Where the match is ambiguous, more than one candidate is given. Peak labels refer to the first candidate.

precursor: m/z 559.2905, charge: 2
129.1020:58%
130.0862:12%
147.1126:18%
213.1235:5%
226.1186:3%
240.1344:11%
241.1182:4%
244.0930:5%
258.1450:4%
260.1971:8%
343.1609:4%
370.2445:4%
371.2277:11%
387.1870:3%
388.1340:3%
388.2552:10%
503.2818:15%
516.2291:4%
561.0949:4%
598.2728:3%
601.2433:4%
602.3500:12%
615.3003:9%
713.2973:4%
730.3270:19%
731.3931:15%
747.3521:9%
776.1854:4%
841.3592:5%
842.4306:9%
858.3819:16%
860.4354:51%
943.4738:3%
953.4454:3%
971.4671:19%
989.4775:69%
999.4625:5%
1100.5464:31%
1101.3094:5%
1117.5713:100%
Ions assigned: 1117.5713: parent; 989.4775: y8; 129.1020: y1-H2O; 860.4354: y7; 730.3270: b6; 971.4671: b8; 147.1126: y1; 858.3819: b7; 503.2818: y4; 731.3931: y6; 602.3500: y5; 130.0862: y1-NH3; 371.2277: y3-NH3; 240.1344: b2-H2O; 388.2552: y3; 842.4306: y7-H2O; 615.3003: b5; 260.1971: y2; 841.3592: b7-NH3; 244.0930: internal-DQ; 370.2445: y3-H2O; 258.1450: b2; 241.1182: b2-NH3; 343.1609: internal-VDQ; 516.2291: b4; 713.2973: b6-NH3; 388.1340: internal-EEE; 387.1870: b3; 598.2728: b5-NH3; 943.4738: a8
Best hit: KEEEVDQLK
Estimated confidence: very high
Modified residues: none | Molecular formula: C47H80N12O19 | Calculated monoisotopic mass: 1116.5663 Da | Precursor mass error: +0.2 ppm | Share of listed intensity explained: 87% | Neutral mass: 1116.566 Da | Stretches of unproven order: none

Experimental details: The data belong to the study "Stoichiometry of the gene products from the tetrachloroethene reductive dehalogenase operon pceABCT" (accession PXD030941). Protein cleavage by trypsin. The measurements were made on Orbitrap Exploris 480.